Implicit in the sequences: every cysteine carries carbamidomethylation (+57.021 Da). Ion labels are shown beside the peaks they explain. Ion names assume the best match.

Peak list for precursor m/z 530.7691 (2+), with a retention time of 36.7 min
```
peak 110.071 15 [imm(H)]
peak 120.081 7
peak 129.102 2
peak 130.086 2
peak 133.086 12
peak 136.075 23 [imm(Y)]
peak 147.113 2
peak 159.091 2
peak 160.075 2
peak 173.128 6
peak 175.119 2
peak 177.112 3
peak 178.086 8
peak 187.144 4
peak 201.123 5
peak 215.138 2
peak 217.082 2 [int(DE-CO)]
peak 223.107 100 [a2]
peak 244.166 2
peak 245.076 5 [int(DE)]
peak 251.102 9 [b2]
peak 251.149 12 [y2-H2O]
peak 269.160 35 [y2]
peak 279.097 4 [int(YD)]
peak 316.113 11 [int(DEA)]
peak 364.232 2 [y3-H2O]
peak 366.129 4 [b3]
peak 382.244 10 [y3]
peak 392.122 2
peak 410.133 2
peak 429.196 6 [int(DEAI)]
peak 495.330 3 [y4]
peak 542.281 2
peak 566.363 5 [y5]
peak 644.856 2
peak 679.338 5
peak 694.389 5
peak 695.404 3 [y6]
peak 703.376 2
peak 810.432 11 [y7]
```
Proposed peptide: SYDEAILHL (confidence 99%)
Chemical formula: C48H73N11O16 | Precursor error: -0.0 ppm | Bond coverage: 6 of 8 | Order not fixed by the main ion series: S1-Y2, H8-L9

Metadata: The biological material was derived from Homo sapiens. The sample: material: urine; clinical group: healthy; extract: protein fraction (ultrafiltration retentate, digested); fraction: fraction 3-5; method: LC-MS/MS, Q Exactive. These are HCD spectra.